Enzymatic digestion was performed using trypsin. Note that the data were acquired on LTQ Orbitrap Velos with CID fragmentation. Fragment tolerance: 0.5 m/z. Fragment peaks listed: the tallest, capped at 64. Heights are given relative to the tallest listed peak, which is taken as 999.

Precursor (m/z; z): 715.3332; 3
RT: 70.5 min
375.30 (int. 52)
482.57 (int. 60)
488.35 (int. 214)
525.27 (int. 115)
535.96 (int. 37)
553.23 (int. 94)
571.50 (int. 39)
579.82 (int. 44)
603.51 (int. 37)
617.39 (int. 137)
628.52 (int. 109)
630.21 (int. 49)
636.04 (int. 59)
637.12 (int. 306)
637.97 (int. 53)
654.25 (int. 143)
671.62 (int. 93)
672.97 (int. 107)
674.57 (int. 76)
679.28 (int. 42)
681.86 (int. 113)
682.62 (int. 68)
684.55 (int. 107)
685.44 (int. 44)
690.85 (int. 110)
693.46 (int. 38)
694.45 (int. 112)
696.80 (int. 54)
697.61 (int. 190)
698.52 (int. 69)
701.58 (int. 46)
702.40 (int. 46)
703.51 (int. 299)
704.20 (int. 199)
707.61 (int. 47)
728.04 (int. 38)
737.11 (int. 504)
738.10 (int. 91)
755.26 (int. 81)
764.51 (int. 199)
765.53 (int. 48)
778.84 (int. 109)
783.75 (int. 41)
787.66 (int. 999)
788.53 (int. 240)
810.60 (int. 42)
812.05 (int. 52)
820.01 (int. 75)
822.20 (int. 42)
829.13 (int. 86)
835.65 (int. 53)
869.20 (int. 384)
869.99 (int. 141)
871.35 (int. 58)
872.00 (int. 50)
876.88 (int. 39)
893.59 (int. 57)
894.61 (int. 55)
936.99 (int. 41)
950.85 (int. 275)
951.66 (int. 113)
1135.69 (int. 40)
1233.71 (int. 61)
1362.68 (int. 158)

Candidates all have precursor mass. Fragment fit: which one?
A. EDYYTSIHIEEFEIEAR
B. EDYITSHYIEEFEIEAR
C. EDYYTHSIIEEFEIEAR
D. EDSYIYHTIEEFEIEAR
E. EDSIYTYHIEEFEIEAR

A. The number of matched b and y ions is 16 for A, 11 for B, 13 for C, 9 for D and 11 for E.

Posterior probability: 0.99
What each peak is: {"y3": 375.30, "y4": 488.35, "y5": 617.39, "y10^2": 637.12, "b5-H2O": 654.25, "b11-H2O^2": 681.86, "y11-H2O^2": 684.55, "b11^2": 690.85, "y11^2": 693.46, "y12^2": 737.11, "y6 or b12^2": 764.51, "y13^2": 787.66, "b13^2": 829.13, "y14^2": 869.20, "y7": 893.59, "y15^2": 950.85, "y9": 1135.69, "b11-H2O": 1362.68}